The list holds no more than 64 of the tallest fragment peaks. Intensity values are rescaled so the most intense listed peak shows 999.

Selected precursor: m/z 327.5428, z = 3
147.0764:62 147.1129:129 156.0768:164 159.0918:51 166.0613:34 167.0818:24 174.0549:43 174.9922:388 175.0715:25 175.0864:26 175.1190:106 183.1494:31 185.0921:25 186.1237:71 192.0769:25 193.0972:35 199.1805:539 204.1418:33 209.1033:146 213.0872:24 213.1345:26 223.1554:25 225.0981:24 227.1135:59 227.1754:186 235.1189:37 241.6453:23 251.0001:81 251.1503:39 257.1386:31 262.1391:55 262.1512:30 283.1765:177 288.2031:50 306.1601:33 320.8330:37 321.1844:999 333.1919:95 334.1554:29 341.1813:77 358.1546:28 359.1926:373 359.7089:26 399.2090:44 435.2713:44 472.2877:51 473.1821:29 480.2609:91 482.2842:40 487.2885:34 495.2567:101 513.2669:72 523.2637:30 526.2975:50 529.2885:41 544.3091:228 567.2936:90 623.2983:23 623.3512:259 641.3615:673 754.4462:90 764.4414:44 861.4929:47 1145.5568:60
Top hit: LLLPGKPDK
Confidence in the match: almost certain
Elemental formula: C46H81N11O12 | Share of listed intensity explained: 61% | Bonds covered: 7 of 8 | From protein: Rho guanine nucleotide exchange factor 10-like protein (Arhgef10l, A2AWP8) | Neutral mass: 979.607 Da
Peak identities: [(147.11, "y1"), (185.09, "int PD-CO"), (186.12, "int GK"), (199.18, "a2"), (213.09, "int PD"), (227.18, "b2"), (262.14, "y2"), (283.18, "int PGK"), (321.18, "y6²⁺"), (341.18, "y3-H2O"), (359.19, "y3"), (487.29, "y4"), (495.26, "int PGKPD"), (526.30, "y5-H2O"), (544.31, "y5"), (623.35, "y6-H2O"), (641.36, "y6"), (754.45, "y7")]

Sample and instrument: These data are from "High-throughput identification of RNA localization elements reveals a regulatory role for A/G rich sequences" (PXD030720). The sample was obtained from Mus musculus. Sample details: material: RNA pull-down eluate from differentiated neuronal cell lysate; extract: desthiobiotinylated RNA affinity purification. The proteins had been digested by trypsin. MS/MS acquired on Q Exactive HF. The software merged each recognised isotope cluster into one peak at charge 1.